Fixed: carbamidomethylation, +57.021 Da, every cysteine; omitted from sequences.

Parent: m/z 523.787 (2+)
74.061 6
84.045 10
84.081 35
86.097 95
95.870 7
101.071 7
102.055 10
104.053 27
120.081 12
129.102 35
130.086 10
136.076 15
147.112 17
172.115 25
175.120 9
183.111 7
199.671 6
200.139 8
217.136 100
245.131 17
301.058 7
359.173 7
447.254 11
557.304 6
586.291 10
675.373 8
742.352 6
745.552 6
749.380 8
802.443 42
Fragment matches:
mz,ion
84.045,Imm-Q-NH3
84.081,Imm-K-NH3
86.097,Imm-L/I
101.071,Imm-Q
104.053,Imm-M
129.102,y1-H2O
130.086,y1-NH3
147.112,y1
217.136,a2
245.131,b2
359.173,b3
447.254,y4
557.304,y5-H2O
802.443,y7
Possible identities:
1. MINLQNVSK (99%)
Modified residues: none
Calculated mass: 1045.5590 Da
Backbone bonds with an ion: 4 of 8
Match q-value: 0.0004
Protein match: Methionine ABC transporter (ATP-binding protein) (BATR1942_14295, A0ABM5M171)
Taxon: Bacillus atrophaeus
Stretches of unproven order: M1-I2, L4-Q5, N6-S8

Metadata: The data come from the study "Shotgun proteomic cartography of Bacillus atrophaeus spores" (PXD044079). Species of origin: Bacillus atrophaeus ATCC 9372. Sample conditions: strain: ATCC 9372; material: spores; extract: SDS-PAGE single band, trypsin digest. Proteolytic enzyme: trypsin. The mass spectrometer used for acquisition was Q Exactive HF.